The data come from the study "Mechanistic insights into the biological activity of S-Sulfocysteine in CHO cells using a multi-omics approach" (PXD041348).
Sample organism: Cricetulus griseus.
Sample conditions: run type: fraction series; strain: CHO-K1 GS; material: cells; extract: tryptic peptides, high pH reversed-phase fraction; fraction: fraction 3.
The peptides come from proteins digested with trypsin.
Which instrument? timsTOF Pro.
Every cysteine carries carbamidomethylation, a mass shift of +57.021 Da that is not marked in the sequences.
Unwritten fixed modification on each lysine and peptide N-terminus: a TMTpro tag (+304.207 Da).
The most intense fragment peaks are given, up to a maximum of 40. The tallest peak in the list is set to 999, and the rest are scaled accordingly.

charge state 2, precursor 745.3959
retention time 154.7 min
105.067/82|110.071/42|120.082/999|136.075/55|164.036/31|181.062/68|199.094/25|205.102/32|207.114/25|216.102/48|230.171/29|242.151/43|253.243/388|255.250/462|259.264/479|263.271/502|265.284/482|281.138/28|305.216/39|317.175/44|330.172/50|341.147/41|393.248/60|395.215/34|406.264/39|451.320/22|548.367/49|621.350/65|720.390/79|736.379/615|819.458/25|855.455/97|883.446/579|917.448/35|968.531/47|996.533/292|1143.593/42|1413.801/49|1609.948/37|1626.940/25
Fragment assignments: 406.264 -> b1; 621.350 -> b3; 736.379 -> b4; 883.446 -> b5; 996.533 -> b6; 1143.593 -> b7; 242.151 -> y2-H2O; 330.172 -> y3-NH3; 855.455 -> a5; 968.531 -> a6; 120.082 -> imm F; 305.216 -> cleaved tag
Matches:
1. TSQDFLFSQL	0.99
Share of listed intensity explained: 47%
Cleavages seen: 6 of 9
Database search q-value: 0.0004